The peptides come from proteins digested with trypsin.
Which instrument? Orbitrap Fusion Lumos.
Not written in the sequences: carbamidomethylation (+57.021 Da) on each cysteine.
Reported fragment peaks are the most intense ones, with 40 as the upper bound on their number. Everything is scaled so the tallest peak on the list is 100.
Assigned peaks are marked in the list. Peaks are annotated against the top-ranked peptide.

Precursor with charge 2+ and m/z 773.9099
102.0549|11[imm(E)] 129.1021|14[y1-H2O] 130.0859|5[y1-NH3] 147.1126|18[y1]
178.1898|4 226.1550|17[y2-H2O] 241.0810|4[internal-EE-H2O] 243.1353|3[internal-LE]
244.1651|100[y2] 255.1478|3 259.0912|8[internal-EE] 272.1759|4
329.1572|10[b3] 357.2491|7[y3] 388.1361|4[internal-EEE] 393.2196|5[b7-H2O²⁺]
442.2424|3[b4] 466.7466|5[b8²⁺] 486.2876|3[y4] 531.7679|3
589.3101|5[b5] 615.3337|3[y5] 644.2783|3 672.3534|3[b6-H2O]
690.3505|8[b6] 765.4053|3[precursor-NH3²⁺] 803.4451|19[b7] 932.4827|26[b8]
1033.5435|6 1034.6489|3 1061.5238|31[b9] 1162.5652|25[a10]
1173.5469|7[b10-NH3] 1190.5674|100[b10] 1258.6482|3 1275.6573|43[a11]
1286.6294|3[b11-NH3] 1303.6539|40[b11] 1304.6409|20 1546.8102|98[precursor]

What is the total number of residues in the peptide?
13 residues in total.

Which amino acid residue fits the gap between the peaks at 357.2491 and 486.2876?
That is a gap of 129.0385, so it matches glutamate (E) (residue mass 129.0426).

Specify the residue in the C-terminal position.
Lysine, K.

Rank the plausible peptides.
RGDIFTLEEELPK (firm)

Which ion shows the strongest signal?
The annotation at m/z 1190.5674 is b10, which stands for the first 10 residues (RGDIFTLEEE), charge 1+.

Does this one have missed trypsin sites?
Yes, 1: after R1.

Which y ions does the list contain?
y1, y2, y3, y4 and y5.

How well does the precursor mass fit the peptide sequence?
Calculation gives m/z 773.9092, hence an error of +0.9 ppm.